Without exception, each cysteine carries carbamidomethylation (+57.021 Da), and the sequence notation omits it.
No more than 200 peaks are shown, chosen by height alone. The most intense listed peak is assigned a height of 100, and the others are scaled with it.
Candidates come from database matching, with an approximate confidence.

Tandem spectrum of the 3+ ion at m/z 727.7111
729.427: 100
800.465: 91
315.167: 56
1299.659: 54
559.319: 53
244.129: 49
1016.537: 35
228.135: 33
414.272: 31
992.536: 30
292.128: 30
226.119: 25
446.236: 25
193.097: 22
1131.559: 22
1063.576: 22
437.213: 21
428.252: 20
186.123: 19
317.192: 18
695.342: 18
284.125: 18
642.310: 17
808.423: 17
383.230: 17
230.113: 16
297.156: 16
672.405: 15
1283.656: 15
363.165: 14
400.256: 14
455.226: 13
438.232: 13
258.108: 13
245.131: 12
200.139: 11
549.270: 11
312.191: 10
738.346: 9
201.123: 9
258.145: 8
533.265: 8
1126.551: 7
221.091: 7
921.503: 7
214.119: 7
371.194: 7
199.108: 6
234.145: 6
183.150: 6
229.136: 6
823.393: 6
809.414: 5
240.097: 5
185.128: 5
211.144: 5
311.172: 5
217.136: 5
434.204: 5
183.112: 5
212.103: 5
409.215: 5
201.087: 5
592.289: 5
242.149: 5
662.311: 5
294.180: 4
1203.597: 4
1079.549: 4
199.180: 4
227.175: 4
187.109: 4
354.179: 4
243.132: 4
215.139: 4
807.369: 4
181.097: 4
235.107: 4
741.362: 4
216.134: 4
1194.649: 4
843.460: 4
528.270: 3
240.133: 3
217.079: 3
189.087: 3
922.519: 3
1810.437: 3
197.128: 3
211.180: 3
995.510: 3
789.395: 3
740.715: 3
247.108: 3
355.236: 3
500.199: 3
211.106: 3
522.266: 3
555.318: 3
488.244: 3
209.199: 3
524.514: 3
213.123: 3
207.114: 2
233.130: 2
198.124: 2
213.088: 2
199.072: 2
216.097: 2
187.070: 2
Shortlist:
1) SGVALPGAAGTPADSEAGLLEAAR (99%)
Modified residues: none; Calculated monoisotopic mass: 2180.1073 Da; Intensity explained: 60%; Backbone bonds with an ion: 12 of 23; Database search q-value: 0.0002; Stretches of unproven order: S1-V3, P6-T11, P12-A13, S15-E16, A22-R24
What each peak is:
317.192,y3
446.236,y4
559.319,y5
672.405,y6
729.427,y7
800.465,y8
1016.537,y10
1131.559,y11
1299.659,y13
244.129,b3
315.167,b4
428.252,b5
226.119,b3-H2O
297.156,b4-H2O
216.134,a3
400.256,a5
181.097,int(TP-H2O)
183.150,int(LP-CO)
185.128,int(AL)
187.070,int(AD)
199.108,int(TP)
199.180,int(LL-CO)
201.087,int(EA)
211.144,int(LP)
212.103,int(AGT-H2O)
215.139,int(LE-CO)
227.175,int(LL)
228.135,int(GVA)
230.113,int(AGT)
240.097,int(EAG-H2O)
242.149,int(AGL)
243.132,int(LE)
258.108,int(EAG)
284.125,int(PAD)
354.179,int(PGAAG)
355.236,int(AGLL)
371.194,int(EAGL)
455.226,int(PGAAGT)
500.199,int(PADSE)
229.136,int(GVA)+i
245.131,b3+i

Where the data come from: The sample comes from Homo sapiens. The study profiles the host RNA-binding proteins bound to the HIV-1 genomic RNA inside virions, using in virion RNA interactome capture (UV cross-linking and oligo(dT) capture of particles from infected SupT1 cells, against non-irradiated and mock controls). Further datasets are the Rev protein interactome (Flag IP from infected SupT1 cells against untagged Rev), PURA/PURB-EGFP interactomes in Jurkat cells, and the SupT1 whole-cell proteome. The sample: strain: SupT1; material: whole-cell lysate; dataset: whole-cell proteome. The digesting enzyme was trypsin. Instrument: Q Exactive. Processing: isotope clusters collapsed and converted to charge 1; other peaks left as measured.